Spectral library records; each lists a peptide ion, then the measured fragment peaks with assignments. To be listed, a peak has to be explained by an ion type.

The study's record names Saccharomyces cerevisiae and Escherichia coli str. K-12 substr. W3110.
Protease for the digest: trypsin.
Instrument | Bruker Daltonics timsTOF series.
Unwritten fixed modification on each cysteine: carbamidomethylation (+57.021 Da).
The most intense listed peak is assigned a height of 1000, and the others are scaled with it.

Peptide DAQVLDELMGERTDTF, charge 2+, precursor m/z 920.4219
	315.1302   593 = b(3)
	414.1992   644 = b(4)
	527.2842   261 = b(5)
	639.3090   335 = y(5)
	642.3123   227 = b(6)
	768.3463   270 = y(6)
	771.3482   257 = b(7)
	807.3655   123 = y(7)-H2O
	825.3712   1000 = y(7)
	884.4351   403 = b(8)
	956.4095   848 = y(8)
	1069.5105   109 = y(9)
	1198.5417   134 = y(10)
	1313.5695   364 = y(11)
	1426.6656   114 = y(12)
	1525.7195   180 = y(13)
	1656.7439   174 = b(15)-H2O
How sure: 0.99

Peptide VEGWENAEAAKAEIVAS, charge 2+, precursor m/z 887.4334
	601.2603   252 = b(5)
	651.8298   139 = y(13)++
	693.3290   322 = b(13)++
	859.4874   125 = y(9)
	1059.5552   128 = y(11)
	1173.6053   125 = y(12)
	1185.5576   119 = b(11)
	1498.7028   779 = b(14)
	1597.7771   1000 = b(15)
	1668.8337   506 = b(16)
How sure: 0.99

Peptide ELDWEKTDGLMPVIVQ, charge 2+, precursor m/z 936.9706
	215.1370   169 = a(2)
	246.1454   242 = y(2)
	310.2108   157 = int. PVI
	359.2286   202 = y(3)
	409.2812   128 = int. PVIV
	555.3533   645 = y(5)
	659.7975   143 = b(11)++
	673.2783   138 = b(5)
	686.3867   494 = y(6)
	708.3258   370 = b(12)++
	757.8626   631 = b(13)++
	902.4246   199 = b(7)
	1072.5525   172 = y(10)
	1187.5509   673 = b(10)
	1318.6021   811 = b(11)
	1415.6780   415 = b(12)
	1514.7175   264 = b(13)
	1627.8202   1000 = b(14)
	1726.8778   278 = b(15)
How sure: 0.99